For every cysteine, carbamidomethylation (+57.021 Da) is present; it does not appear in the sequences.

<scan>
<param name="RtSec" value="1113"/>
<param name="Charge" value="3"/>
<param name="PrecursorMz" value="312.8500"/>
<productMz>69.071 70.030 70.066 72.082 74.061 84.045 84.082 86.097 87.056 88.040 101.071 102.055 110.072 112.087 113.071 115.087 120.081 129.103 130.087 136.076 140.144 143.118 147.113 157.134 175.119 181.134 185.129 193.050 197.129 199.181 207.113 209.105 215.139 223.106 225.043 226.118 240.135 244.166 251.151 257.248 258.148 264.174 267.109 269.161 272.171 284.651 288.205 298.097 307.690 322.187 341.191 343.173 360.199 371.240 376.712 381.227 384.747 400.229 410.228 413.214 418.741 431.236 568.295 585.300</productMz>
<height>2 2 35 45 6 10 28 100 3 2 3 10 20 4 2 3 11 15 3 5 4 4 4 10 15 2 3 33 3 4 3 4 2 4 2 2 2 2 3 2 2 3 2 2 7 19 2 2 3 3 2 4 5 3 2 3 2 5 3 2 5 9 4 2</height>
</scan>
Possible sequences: {"ALALHAGQR": 0.99}
Theoretical neutral mass: 935.5301 Da
Matched intensity: 42%
Backbone bonds with an ion: 6 of 8
Neutral mass: 935.528 Da
Residues whose order the peaks leave open: A1-L2, G7-Q8
Fragment matches:
86.097 imm(L/I)
110.072 imm(H)
284.651 y5++
175.119 y1+
84.045 imm(Q-NH3)
157.134 a2+
431.236 y4+
360.199 y3+
568.295 y5+
112.087 imm(R-NH3)
343.173 y3-NH3+
322.187 internal-ALH
101.071 imm(Q)
185.129 b2+
341.191 y6++
376.712 y7++

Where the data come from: Protein cleavage by trypsin. Precursors were fragmented using HCD; instrument: Q Exactive HF.